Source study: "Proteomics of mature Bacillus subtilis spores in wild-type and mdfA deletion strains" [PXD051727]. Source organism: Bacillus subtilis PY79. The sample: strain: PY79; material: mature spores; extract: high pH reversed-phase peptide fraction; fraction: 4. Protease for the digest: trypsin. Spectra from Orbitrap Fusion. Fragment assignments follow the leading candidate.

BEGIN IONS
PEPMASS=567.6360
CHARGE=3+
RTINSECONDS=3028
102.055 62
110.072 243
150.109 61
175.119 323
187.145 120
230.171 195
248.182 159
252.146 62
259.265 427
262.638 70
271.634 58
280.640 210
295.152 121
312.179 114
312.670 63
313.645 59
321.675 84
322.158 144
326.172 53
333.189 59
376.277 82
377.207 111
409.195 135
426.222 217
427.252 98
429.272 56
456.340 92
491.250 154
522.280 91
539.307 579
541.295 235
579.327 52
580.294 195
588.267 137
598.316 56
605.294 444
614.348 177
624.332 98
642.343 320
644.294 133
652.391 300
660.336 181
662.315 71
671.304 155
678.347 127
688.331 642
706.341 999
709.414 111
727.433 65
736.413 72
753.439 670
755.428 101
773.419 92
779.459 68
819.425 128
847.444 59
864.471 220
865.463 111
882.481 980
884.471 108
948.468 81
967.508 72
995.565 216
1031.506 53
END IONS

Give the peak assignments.
175.119 = y1 +R; 312.179 = y2 +H; 426.222 = y3 +N; 539.307 = y4 +L; 652.391 = y5 +I; 753.439 = y6 +T; 882.481 = y7 +E; 995.565 = y8 +I; 377.207 = b1 +(+229.16)-M(+15.99); 491.250 = b2 +N; 605.294 = b3 +N; 706.341 = b4 +T; 819.425 = b5 +I; 948.468 = b6 +E; 295.152 = y2-NH3; 409.195 = y3-NH3; 522.280 = y4-NH3; 736.413 = y6-NH3; 864.471 = y7-H2O; 865.463 = y7-NH3; 427.252 = b2-CH4SO; 541.295 = b3-CH4SO; 588.267 = b3-NH3; 642.343 = b4-CH4SO; 688.331 = b4-H2O; 755.428 = b5-CH4SO; 884.471 = b6-CH4SO; 1031.506 = b7-H2O; 678.347 = a4; 102.055 = immonium E; 110.072 = immonium H; 230.171 = tag ion

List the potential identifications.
{"(+229.16)-M(+15.99)NNTIETILNHR": "99%"}

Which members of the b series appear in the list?
b1, b2, b3, b4, b5 and b6.

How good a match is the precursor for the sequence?
Compared with the calculated m/z (567.6366), the error amounts to -1.0 ppm.